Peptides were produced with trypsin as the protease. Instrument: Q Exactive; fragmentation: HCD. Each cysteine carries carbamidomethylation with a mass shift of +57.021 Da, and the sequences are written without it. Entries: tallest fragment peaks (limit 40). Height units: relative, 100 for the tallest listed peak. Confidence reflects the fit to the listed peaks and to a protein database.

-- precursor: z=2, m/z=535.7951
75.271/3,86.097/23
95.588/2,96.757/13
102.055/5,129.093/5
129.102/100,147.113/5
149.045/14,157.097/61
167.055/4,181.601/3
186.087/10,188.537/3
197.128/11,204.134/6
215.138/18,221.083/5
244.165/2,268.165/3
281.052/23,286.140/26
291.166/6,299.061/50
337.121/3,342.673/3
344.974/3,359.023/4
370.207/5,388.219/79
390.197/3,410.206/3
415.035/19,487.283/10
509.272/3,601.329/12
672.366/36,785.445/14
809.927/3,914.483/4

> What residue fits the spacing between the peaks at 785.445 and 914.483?
Observed difference: 129.038. Matching residue: glutamate (E). Residue mass: 129.043.

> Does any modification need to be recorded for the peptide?
The answer is no.

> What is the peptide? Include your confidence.
GVEIANVPSGK, very strong, 99%

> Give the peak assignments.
{"86.097": "imm L/I", "102.055": "imm E", "129.102": "a2+", "147.113": "y1+", "157.097": "b2+", "186.087": "internal-AN", "197.128": "internal-VP", "204.134": "y2+", "286.140": "b3+", "291.166": "y3+", "370.207": "y4-H2O+", "388.219": "y4+", "487.283": "y5+", "601.329": "y6+", "672.366": "y7+", "785.445": "y8+", "914.483": "y9+"}

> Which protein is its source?
Thioredoxin domain-containing protein (TRIADDRAFT_49888, B3RP43, Trichoplax adhaerens), residues 200 to 210.